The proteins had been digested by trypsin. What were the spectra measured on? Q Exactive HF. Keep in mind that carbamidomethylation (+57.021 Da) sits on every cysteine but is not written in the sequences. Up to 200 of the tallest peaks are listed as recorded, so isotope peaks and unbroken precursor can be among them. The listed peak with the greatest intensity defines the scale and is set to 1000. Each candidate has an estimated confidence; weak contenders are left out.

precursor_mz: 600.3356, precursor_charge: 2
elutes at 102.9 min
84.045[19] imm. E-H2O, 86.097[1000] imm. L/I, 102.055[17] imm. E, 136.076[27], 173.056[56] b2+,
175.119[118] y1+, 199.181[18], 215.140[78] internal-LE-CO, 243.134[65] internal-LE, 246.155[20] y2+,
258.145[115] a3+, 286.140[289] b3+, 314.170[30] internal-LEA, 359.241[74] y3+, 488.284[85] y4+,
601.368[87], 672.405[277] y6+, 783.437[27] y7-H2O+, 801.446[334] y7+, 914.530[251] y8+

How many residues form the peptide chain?
The peptide is 11 residues long.

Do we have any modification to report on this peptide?
The answer is no.

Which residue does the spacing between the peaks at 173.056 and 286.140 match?
The peaks are 113.084 apart, matching leucine or isoleucine (L/I) with residue mass 113.084.

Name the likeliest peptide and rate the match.
#1 DGLLEALELAR	99%

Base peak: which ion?
m/z 86.097 is due to imm. L/I, that is, the immonium ion of leucine or isoleucine.

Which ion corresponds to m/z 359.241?
The annotation at m/z 359.241 is y3+, which stands for the last 3 residues (LAR), charge 1+.

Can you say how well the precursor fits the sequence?
The theoretical value, m/z 600.3352, yields a relative error of +0.7 ppm.